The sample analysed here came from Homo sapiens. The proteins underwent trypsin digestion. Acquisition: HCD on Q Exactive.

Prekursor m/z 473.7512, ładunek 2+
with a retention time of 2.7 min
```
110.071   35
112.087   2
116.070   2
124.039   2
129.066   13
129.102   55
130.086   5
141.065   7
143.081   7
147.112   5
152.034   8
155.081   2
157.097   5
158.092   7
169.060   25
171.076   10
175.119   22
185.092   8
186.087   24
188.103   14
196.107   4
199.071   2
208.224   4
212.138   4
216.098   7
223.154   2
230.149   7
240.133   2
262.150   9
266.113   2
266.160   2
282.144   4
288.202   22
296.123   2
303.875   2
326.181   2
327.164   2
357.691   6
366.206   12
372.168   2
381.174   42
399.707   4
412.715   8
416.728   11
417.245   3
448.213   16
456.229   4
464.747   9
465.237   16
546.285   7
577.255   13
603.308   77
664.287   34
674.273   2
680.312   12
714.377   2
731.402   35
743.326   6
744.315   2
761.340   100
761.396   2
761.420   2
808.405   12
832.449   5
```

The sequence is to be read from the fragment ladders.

In neutral form, the 2+ precursor at m/z 473.7512 has a mass of 945.488 Da.

Beginning at water plus a proton (19.018), read the y ions from the C-terminus:
y1 175.119: +156.101 = R
y2 288.202: +113.083 = L/I
y3 417.245: +129.043 = E
y4 546.285: +129.040 = E
y5 603.308: +57.023 = G
y6 731.402: +128.094 = K
y7 832.449: +101.047 = T
From: last y ion; to: whole peptide (MH+); difference: 114.05 = N

The match is the peptide NTKGEEIR. Its calculated mass is 945.488 Da. The ladders do not distinguish L from I.

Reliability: 99%
What each peak is:
603.308: y5
731.402: y6
175.119: y1
288.202: y2
465.237: precursor-17^2
188.103: a2
366.206: y6^2
416.728: y7^2
464.747: precursor-18^2
546.285: y4
216.098: b2
158.092: y1-17
357.691: y6-17^2
832.449: y7
417.245: y3
327.164: b3-17
714.377: y6-17
326.181: b3-18
112.087: imm R-17
199.071: b2-17
Probably mixed in: GQPSEGESR [z=2] - b2 186.087, y2 262.150, y4 448.213, y5 577.255, y6 664.287, y7 761.340